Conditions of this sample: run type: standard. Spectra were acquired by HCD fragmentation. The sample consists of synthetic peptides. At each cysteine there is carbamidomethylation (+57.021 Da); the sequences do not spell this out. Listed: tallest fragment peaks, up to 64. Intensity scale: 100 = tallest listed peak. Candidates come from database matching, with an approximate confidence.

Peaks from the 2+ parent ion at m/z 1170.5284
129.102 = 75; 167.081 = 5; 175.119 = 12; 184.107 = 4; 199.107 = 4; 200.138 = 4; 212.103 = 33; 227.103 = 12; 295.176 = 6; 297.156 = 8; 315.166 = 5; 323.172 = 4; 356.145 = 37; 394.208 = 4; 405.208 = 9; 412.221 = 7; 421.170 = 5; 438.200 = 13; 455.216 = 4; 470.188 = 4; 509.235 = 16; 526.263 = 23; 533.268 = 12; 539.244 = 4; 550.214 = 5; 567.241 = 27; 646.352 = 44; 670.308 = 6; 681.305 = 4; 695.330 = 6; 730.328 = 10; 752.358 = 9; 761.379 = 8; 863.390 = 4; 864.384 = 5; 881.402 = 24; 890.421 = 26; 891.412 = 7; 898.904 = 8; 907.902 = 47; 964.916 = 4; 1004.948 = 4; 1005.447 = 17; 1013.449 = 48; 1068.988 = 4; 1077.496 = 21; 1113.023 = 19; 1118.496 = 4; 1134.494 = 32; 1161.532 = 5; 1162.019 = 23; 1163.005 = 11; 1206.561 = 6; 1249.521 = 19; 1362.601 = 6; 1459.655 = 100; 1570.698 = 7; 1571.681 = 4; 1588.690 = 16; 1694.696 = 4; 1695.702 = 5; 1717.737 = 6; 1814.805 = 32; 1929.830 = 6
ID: DAKPNPEEPIDEDEDIQTER (confident)
Molecular formula: C96H150N26O42; Intensity explained: 85%; Bond coverage: 18 of 19; Observed mass: 2339.042 Da; Stretches of unproven order: T18-E19
Peak assignments: y1 at 175.119, y3 at 405.208, y4 at 533.268, y5 at 646.352, y6 at 761.379, y7 at 890.421, y8 at 1005.447, y9 at 1134.494, y10 at 1249.521, y11 at 1362.601, y12 at 1459.655, y12(2+) at 730.328, y13 at 1588.690, y14 at 1717.737, y15 at 1814.805, y15(2+) at 907.902, y16(2+) at 964.916, y17(2+) at 1013.449, y18(2+) at 1077.496, y19(2+) at 1113.023, b3 at 315.166, b4 at 412.221, b5 at 526.263, b7 at 752.358, b8 at 881.402, b11 at 1206.561, b15 at 1694.696, y13-H2O at 1570.698, y13-NH3 at 1571.681, y15-H2O(2+) at 898.904, y17-NH3(2+) at 1004.948, y18-NH3(2+) at 1068.988, b3-H2O at 297.156, b4-H2O at 394.208, b5-NH3 at 509.235, b8-H2O at 863.390, b8-NH3 at 864.384, prec-H2O(2+) at 1161.532, prec-NH3(2+) at 1162.019, int. PN-CO at 184.107, int. PE-CO at 199.107, int. AK at 200.138, int. PN at 212.103, int. PE at 227.103, int. PEE at 356.145, int. PNPE at 438.200, int. EPID at 455.216, int. NPEE at 470.188, int. PNPEE at 567.241, int. PEEPID at 681.305, b15 isotope at 1695.702